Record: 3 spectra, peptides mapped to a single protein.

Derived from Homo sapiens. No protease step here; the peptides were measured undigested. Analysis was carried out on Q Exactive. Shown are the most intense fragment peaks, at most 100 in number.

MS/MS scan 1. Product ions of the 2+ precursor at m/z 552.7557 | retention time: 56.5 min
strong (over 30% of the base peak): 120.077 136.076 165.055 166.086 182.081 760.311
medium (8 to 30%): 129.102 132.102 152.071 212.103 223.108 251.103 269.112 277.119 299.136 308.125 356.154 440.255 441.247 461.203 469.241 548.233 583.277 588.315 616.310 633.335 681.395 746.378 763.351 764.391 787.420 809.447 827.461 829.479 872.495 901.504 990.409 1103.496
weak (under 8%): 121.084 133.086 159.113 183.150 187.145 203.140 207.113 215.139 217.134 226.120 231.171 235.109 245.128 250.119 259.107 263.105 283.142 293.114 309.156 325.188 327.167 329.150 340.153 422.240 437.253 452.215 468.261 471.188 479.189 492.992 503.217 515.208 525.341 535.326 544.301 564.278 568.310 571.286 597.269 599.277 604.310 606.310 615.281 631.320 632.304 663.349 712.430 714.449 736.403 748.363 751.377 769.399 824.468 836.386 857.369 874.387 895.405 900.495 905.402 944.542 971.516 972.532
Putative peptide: FPNSGLYGSY [99%]
Annotated peaks:
- 136.076: Imm-Y
- 182.081: y1
- 269.112: y2
- 616.310: b6
- 308.125: y3-H2O
- 588.315: a6
- 251.103: y2-H2O
- 469.241: int PNSGL
- 299.136: int PNS
- 356.154: int PNSG
- 217.134: a2
- 632.304: int PNSGLY
- 471.188: y4-H2O
- 599.277: b6-NH3
- 836.386: b8
- 905.402: b9-H2O
- 245.128: b2
- 503.217: b5

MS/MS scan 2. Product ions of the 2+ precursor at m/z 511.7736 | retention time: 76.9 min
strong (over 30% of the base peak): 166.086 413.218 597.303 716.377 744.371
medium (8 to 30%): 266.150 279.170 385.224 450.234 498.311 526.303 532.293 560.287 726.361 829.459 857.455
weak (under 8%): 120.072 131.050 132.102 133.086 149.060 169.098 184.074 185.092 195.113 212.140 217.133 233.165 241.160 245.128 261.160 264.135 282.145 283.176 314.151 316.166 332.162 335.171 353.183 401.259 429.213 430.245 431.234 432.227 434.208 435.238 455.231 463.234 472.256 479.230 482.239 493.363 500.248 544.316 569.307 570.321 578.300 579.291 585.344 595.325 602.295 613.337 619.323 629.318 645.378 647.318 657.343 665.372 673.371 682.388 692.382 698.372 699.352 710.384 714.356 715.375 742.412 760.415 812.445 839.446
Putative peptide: FPSPPAFIF [99%]
Annotated peaks:
- 744.371: b7
- 166.086: y1
- 597.303: b6
- 716.377: a7
- 413.218: int PPAF
- 726.361: b7-H2O
- 266.150: int PPA
- 857.455: b8
- 526.303: int PPAFI
- 279.170: y2
- 829.459: a8
- 450.234: int PSPPA
- 579.291: b6-H2O
- 569.307: a6
- 839.446: b8-H2O
- 316.166: int PAF
- 353.183: int SPPA
- 217.133: a2
- 264.135: int PSP-H2O
- 282.145: int PSP
- 245.128: b2
- 429.213: b4
- 185.092: int PS
- 332.162: b3
- 314.151: b3-H2O
- 261.160: y2-H2O
- 169.098: int PA
- 195.113: int PP

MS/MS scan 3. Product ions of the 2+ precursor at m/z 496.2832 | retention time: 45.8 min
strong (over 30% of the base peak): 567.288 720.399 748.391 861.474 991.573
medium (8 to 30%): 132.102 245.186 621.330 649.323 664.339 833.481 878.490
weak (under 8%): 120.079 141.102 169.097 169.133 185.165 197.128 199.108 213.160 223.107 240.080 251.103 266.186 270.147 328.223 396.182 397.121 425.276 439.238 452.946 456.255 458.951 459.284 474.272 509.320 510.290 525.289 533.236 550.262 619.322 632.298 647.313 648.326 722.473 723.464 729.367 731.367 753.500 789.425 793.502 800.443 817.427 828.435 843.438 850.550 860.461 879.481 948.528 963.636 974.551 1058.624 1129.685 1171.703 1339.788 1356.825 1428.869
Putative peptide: APVGNQPPVL [99%]
Annotated peaks:
- 567.288: b6
- 132.102: y1
- 664.339: b7
- 550.262: b6-NH3
- 425.276: y4
- 860.461: b9
- 647.313: b7-NH3
- 843.438: b9-NH3
- 169.097: b2
- 328.223: y3
- 213.160: y2-H2O
- 141.102: a2

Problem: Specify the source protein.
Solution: Protein transport protein Sec24C (SEC24C, P53992).

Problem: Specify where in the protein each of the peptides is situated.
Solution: APVGNQPPVL (115-124), FPNSGLYGSY (173-182), FPSPPAFIF (498-506).

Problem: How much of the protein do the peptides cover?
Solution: Out of 1094 residues, 29; that is 3%.